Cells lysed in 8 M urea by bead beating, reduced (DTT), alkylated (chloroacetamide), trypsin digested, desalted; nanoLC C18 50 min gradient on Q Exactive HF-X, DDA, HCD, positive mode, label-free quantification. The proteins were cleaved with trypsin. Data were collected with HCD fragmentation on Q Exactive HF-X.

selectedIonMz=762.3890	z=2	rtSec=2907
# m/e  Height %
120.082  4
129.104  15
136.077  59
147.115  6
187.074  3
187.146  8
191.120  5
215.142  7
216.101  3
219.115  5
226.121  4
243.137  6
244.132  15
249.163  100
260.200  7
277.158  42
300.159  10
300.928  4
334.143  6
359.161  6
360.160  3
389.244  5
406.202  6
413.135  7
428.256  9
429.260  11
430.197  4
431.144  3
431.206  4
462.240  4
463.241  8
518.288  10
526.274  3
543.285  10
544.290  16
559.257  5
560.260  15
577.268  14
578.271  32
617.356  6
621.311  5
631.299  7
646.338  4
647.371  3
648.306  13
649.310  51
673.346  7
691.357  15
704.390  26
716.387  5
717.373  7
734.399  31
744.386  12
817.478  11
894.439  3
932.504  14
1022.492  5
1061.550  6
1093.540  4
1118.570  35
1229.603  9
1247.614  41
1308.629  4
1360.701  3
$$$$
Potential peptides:
1. YLEGEDISVEELK: 99%
Mods: none
Monoisotopic mass: 1522.7403 Da
Explained intensity: 53%
Cleavages seen: 12 of 12
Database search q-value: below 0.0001
Explained peaks: y1-H2O 129.104 | imm Y 136.077 | y1 147.115 | internal EG 187.074 | internal LE-CO 215.142 | internal LE 243.137 | a2 249.163 | y2 260.200 | b2 277.158 | internal LEG 300.159 | y3 389.244 | b3 406.202 | internal EGED 431.144 | y4 518.288 | y5 617.356 | y6 704.390 | y7 817.478 | y8 932.504 | y9 1061.550 | y10 1118.570 | y11-H2O 1229.603 | y11 1247.614 | y12 1360.701